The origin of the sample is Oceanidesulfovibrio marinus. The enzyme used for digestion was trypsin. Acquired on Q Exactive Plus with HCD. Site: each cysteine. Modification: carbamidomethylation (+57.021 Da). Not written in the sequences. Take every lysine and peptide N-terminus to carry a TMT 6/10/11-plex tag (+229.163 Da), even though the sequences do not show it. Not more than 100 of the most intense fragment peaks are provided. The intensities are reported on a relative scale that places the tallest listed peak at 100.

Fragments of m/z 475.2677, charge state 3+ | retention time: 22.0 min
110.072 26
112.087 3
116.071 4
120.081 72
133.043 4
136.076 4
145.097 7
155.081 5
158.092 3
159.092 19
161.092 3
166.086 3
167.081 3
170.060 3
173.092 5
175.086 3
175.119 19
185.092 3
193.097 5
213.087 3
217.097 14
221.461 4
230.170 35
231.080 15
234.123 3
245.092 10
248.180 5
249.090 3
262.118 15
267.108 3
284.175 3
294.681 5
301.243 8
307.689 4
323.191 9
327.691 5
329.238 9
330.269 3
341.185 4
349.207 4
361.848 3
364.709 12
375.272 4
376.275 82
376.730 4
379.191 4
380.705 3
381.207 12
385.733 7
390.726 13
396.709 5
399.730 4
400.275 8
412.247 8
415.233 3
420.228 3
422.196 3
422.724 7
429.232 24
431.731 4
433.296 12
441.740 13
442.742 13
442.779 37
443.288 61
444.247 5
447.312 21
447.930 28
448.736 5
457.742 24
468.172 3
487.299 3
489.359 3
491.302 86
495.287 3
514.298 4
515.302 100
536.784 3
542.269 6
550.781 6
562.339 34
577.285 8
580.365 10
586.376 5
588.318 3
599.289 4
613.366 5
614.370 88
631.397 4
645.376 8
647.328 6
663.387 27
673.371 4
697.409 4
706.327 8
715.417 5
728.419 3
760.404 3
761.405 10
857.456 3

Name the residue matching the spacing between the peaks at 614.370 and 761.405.
The step is 147.035; methionine (M) with oxidation has residue mass 147.035 and matches it.

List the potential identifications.
VADVM(ox)TADK
Certainty: almost certain, 99%

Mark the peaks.
230.170: tag ion
301.243: a1
323.191: y4-H2O(2+)
329.238: b1
376.275: y1
396.709: y5-H2O(2+)
400.275: b2
491.302: y2
515.302: b3
562.339: y3
586.376: a4
614.370: b4
645.376: y4-H2O
663.387: y4
697.409: b5-CH4SO
761.405: b5

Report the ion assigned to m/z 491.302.
At m/z 491.302: y2, corresponding to the last 2 residues (DK), charge 1+.

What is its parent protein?
Inosine-5'-monophosphate dehydrogenase (guaB, A0A6P1ZEJ9), residues 148 to 156.

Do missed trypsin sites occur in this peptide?
No, none.

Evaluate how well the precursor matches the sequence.
Expected m/z 475.2671; deviation +1.3 ppm.